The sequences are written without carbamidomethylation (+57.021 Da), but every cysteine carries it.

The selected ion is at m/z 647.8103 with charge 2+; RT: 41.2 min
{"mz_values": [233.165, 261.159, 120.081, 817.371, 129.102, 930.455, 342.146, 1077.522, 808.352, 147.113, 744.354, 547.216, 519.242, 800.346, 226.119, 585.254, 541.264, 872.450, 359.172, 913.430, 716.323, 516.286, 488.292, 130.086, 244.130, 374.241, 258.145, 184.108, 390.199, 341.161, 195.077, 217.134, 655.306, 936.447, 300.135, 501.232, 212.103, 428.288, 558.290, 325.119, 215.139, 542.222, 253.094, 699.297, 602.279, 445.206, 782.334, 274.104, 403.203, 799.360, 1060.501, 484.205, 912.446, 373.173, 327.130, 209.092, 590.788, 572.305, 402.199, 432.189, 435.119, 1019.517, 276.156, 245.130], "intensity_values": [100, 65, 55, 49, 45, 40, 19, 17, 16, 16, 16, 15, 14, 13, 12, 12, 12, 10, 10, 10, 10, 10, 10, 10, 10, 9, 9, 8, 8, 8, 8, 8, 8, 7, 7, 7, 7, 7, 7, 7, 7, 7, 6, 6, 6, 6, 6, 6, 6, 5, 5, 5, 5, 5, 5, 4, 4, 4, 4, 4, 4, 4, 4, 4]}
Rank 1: NPFKGDM(+15.99)DINK
P(correct): 99%
PTMs: oxidation on M7
Monoisotopic mass: 1293.6023 Da
Share of listed intensity explained: 40%
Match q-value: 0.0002
From protein: Beta-eliminating lyase (tnaA, D5RF17)
Position in protein: 215-225
Order taken from the database: G5-D8
Fragment annotation: y1+ = 147.113, y2+ = 261.159, y3+ = 374.241, y7+ = 808.352, y8+ = 936.447, y10++ = 590.788, b2+ = 212.103, b3+ = 359.172, y1-H2O+ = 129.102, y1-NH3+ = 130.086, y2-NH3+ = 244.130, y5-CH4SO+ = 572.305, y7-CH4SO+ = 744.354, y8-CH4SO+ = 872.450, y9-CH4SO+ = 1019.517, b2-NH3+ = 195.077, b3-H2O+ = 341.161, b3-NH3+ = 342.146, a2+ = 184.108, GDM(+15.99)D internal = 435.119, immonium F = 120.081

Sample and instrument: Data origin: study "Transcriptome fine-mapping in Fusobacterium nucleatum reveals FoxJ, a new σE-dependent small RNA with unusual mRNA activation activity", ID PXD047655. The sample analysed here came from Fusobacterium nucleatum subsp. nucleatum ATCC 23726. Sample conditions: strain: ATCC 23726; material: cells; genome: NZ_CP028109.1. The protease here was trypsin. Fragmentation was carried out by HCD, with Orbitrap Fusion as the instrument.